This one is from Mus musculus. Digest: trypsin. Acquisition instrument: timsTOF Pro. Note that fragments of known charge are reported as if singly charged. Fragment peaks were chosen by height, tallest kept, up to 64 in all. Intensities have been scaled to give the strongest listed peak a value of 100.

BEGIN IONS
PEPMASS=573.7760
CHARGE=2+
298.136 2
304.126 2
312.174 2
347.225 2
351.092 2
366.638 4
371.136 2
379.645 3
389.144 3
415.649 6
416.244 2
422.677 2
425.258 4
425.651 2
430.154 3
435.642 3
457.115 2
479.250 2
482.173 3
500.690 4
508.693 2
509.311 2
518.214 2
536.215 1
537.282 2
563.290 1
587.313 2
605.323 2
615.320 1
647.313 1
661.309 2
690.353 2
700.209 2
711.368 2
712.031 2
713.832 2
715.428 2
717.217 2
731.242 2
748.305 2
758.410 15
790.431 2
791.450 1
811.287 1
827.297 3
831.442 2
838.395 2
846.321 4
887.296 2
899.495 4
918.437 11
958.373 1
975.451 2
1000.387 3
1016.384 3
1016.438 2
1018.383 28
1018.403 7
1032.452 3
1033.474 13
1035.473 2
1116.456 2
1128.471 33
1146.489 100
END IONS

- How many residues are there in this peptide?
  Number of residues: 8.

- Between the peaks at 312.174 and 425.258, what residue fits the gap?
  The match is leucine or isoleucine (L/I): gap 113.084, residue mass 113.084.

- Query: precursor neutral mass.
  Applying (m/z − 1.00728) × 2 yields 1145.537 Da.

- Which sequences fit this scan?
  IDC(+57.02)WFLHR
How sure: 99%
Next best: -

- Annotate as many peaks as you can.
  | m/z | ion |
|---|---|
| 312.174 | y2 |
| 371.136 | b3-H2O |
| 389.144 | b3 |
| 425.258 | y3 |
| 758.410 | y5 |
| 918.437 | y6 |
| 1016.438 | y7-NH3 |
| 1033.474 | y7 |

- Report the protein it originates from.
  Multifunctional protein CAD (Cad, B2RQC6), residues 832 to 839.

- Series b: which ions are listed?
  b3.

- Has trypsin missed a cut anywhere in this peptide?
  Zero.

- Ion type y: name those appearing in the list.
  y2, y3, y5, y6 and y7.